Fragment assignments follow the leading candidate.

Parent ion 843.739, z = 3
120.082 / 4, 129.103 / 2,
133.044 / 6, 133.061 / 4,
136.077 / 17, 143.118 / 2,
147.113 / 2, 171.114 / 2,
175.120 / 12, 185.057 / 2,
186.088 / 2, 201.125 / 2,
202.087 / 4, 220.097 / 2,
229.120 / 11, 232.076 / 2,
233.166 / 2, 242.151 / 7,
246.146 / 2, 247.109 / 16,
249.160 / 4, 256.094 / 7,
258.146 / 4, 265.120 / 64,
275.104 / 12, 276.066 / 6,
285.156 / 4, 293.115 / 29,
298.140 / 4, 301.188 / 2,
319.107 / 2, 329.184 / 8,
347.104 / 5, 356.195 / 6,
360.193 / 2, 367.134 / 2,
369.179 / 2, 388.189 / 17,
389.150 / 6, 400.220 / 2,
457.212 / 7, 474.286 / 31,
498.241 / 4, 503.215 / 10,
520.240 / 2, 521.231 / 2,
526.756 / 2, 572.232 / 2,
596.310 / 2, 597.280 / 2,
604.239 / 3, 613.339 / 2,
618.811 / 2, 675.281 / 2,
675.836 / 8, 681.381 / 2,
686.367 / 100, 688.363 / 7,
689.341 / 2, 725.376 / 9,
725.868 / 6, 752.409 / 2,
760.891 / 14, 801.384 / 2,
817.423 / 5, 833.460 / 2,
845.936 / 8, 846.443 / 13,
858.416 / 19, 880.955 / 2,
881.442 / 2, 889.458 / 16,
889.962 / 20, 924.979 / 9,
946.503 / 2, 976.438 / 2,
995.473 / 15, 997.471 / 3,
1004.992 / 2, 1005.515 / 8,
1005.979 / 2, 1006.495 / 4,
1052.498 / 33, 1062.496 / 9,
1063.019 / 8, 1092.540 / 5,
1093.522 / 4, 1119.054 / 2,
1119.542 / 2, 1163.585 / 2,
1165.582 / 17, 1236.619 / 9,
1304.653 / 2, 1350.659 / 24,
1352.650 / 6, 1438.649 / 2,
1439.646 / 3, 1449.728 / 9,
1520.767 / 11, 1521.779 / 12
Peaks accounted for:
175.12  y1 +R
474.29  y3 +WL
686.37  y5 +PD
801.38  y6 +D
858.42  y7 +G
995.47  y8 +H
498.24  y8++
1052.50  y9 +G
526.76  y9++
1165.58  y10 +L
1236.62  y11 +A
618.81  y11++
1350.66  y12 +N
675.84  y12++
1449.73  y13 +V
725.38  y13++
1520.77  y14 +A
760.89  y14++
817.42  y15++ +I
845.94  y16++ +G
889.46  y17++ +S
924.98  y18++ +A
1004.99  y19++ +C[+57.0215]
1062.50  y20++ +D
1119.05  y21++ +L
293.12  b2 +EY
521.23  b4 +LD
880.96  y17-NH3++
275.10  b2-H2O
388.19  b3-H2O
503.22  b4-H2O
265.12  a2
143.12  internal GI-CO
171.11  internal GI
186.09  internal NA
201.13  internal LD-CO
229.12  internal LD
232.08  internal C[+57.0215]A
242.15  internal GIA
258.15  internal SGI
276.07  internal DC[+57.0215]
285.16  internal AVN
319.11  internal C[+57.0215]AS
329.18  internal ASGI
347.10  internal DC[+57.0215]A
356.20  internal AVNA
389.15  internal LDC[+57.0215]
133.04  C(cam) immonium
136.08  Y immonium
846.44  y16++ M+1
889.96  y17++ M+1
1521.78  y14 M+1
Possible identities: {"EYLDC[+57.0215]ASGIAVNALGHGDPDWLR": 0.99}
Intensity explained: 80%
Bonds covered: 19 of 22
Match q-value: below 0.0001

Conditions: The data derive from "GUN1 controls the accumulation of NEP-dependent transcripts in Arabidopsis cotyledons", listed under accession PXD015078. This sample is of Arabidopsis thaliana origin. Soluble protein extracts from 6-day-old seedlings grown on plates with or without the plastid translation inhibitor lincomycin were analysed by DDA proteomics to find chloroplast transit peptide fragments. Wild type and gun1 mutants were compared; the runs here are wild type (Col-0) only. Conditions of this sample: strain: Col-0; genotype: wild type; material: seedlings (cotyledons); treatment: lincomycin; time: 6 days after sowing; extract: soluble protein fraction. Enzyme used for proteolysis: trypsin. Acquired on Q Exactive.